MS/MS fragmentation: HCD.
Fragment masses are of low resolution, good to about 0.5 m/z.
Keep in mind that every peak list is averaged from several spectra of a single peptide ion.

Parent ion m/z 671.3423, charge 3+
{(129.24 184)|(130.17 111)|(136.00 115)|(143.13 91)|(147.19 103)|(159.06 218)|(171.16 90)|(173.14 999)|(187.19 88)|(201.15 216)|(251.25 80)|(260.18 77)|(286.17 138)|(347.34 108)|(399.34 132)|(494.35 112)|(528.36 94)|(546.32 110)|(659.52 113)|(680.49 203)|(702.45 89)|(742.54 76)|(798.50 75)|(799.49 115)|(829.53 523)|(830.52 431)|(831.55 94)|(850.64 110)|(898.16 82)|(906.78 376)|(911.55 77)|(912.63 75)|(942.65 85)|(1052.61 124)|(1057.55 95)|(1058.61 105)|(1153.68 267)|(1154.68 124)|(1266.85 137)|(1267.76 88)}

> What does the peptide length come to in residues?
A total of 18 residues.

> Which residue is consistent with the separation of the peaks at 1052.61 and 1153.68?
The gap is 101.07, which matches threonine (T), residue mass 101.05.

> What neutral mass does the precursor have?
By the relation M = (m/z − 1.00728) × 3, M is 2011.005 Da.

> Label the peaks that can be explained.
173.14 a_2; 906.78 y_16 2+; 1153.68 y_10; 159.06 imm W; 201.15 b_2; 680.49 y_5; 129.24 y_1-H2O; 1266.85 y_11; 1154.68 y_10 13C; 1052.61 y_9; 494.35 y_4; 850.64 y_7; 347.34 y_3; 147.19 y_1; 702.45 y_12 2+; 1267.76 y_11 13C; 942.65 b_9-H2O

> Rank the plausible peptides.
SLSAYSHLTSDGIWFSIK
P(correct): 99%

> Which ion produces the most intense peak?
The ion a_2 gives the peak at m/z 173.14; it corresponds to the first 2 residues (SL), charge 1+, minus CO.

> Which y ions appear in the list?
y1, y3, y4, y5, y7, y9, y10, y11, y12 and y16.

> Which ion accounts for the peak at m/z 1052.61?
At m/z 1052.61: y_9, corresponding to the last 9 residues (SDGIWFSIK), charge 1+.

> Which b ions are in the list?
b2.